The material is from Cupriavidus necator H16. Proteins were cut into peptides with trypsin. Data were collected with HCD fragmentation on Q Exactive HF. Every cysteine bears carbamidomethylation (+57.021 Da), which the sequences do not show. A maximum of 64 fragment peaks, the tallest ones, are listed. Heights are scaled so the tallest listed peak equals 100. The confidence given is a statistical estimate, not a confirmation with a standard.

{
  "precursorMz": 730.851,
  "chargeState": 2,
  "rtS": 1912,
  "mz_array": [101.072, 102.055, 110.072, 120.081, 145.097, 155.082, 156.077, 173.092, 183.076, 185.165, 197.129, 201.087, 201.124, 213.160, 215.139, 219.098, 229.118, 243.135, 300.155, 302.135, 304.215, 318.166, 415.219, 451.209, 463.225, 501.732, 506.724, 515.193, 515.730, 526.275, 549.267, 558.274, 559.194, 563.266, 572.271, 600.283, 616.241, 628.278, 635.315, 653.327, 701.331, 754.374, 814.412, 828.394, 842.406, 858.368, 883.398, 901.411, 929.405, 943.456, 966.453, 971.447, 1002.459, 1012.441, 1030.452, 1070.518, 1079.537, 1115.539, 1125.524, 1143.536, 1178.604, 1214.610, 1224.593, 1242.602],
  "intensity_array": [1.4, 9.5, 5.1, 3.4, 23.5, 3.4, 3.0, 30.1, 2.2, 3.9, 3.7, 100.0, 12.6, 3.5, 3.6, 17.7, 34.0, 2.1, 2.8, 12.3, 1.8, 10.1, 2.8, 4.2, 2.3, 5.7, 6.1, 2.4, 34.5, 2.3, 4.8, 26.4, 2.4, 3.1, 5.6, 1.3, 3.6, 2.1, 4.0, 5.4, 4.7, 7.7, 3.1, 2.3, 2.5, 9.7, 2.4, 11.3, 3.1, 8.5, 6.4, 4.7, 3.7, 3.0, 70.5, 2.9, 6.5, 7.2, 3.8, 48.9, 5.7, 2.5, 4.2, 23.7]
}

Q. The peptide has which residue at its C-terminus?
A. The residue is alanine (A).

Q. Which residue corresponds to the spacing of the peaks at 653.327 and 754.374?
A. The spacing comes out at 101.047. That corresponds to threonine (T), residue mass 101.048.

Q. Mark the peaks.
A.
219.098 y2
318.166 y3
173.092 b2
302.135 b3
415.219 b4
653.327 b6
754.374 b7
901.411 b8
451.209 b8++
1030.452 b9
515.730 b9++
1143.536 b10
572.271 b10++
1242.602 b11
201.087 y2-H2O
300.155 y3-H2O
155.082 b2-H2O
635.315 b6-H2O
883.398 b8-H2O
966.453 b9-CH4SO
1012.441 b9-H2O
506.724 b9-H2O++
1079.537 b10-CH4SO
1125.524 b10-H2O
563.266 b10-H2O++
1178.604 b11-CH4SO
1224.593 b11-H2O
145.097 a2
1002.459 a9
1115.539 a10
1214.610 a11
185.165 int(IV-CO)
197.129 int(IT-H2O)
201.124 int(VE-CO)
213.160 int(IV)
215.139 int(IT)
229.118 int(VE)
243.135 int(EI)
515.193 int(HTM[+15.9949]E)
102.055 imm(E)
110.072 imm(H)

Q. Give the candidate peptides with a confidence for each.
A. TAEITHTM[+15.9949]EIVEA
Confidence in the match: 99%

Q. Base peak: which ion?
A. It is y2-H2O at m/z 201.087: the last 2 residues (EA), charge 1+ after loss of water.

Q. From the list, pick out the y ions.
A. y2 and y3.

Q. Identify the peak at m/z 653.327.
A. m/z 653.327 is identified as b6, representing the first 6 residues (TAEITH), charge 1+.